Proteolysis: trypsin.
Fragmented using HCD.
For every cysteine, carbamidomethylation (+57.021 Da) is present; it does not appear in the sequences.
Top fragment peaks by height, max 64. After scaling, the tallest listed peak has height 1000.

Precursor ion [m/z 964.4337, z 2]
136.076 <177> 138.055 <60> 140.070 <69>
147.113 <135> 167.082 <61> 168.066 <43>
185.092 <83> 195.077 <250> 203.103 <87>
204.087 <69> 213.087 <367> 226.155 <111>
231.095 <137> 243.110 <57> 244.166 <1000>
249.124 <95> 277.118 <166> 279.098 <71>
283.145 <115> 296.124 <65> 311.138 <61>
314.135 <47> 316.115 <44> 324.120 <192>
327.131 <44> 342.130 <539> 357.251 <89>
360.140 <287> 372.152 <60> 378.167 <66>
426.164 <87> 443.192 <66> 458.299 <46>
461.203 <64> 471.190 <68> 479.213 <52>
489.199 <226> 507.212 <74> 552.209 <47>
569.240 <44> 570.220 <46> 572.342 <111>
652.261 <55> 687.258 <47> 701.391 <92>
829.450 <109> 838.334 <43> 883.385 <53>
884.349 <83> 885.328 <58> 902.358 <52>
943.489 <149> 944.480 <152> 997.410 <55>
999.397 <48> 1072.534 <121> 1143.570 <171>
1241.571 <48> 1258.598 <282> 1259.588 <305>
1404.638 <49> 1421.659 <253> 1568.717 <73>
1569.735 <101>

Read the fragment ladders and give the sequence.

Precursor m/z 964.4337 at 2+ works out to 1926.853 Da neutral mass.

Starting from water plus a proton (19.018), the y series reads from the C-terminus:
y1 147.113: +128.095 = K
y2 244.166: +97.053 = P
y3 357.251: +113.085 = L/I
y4 458.299: +101.048 = T
y5 572.342: +114.043 = N
y6 701.391: +129.049 = E
y7 829.450: +128.059 = Q
y8 943.489: +114.039 = N
y9 1072.534: +129.045 = E
y10 1143.570: +71.036 = A
y11 1258.598: +115.028 = D
y12 1421.659: +163.061 = Y
y13 1568.717: +147.058 = F
From the end of the y ladder to the whole peptide (MH+): 359.14 = a stretch of undetermined residues

Reading from the N-terminal end, the b series starts at a proton (1.007):
b2 231.095: +230.088 = a gap, perhaps E + T
b3 360.140: +129.045 = E
b4 507.212: +147.072 = F

Putting the steps together: <gap 230.088>EFYDAENQENTLPK. This is not a full sequence. I and L are not distinguished.

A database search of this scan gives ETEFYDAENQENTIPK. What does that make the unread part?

ET accounts for the 230.088 gap (calc. 230.090).
Total: 1926.848 Da calculated, 1926.853 Da from the precursor.

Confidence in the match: 99%
What each peak is: y2 (244.166), b3-18 (342.130), b2-18 (213.087), b3 (360.140), y11 (1258.598), y12 (1421.659), b4-18 (489.199), immonium Y (136.076), y10 (1143.570), internal EF (277.118), y8 (943.489), b2 (231.095), y1 (147.113), y9 (1072.534), internal FY-28 (283.145), y2-18 (226.155), y5 (572.342), y7 (829.450), internal EF-28 (249.124), y6 (701.391), y3 (357.251), internal FYD (426.164), a2 (203.103), b4 (507.212), y13 (1568.717), internal YD (279.098), internal AENQ (443.192), internal TEF (378.167), internal FY (311.138), internal ENQ (372.152), internal NQ (243.110), b5-18 (652.261), a4 (479.213), y12-17 (1404.638), y11-17 (1241.571), y4 (458.299), internal DAE (316.115), b7-18 (838.334)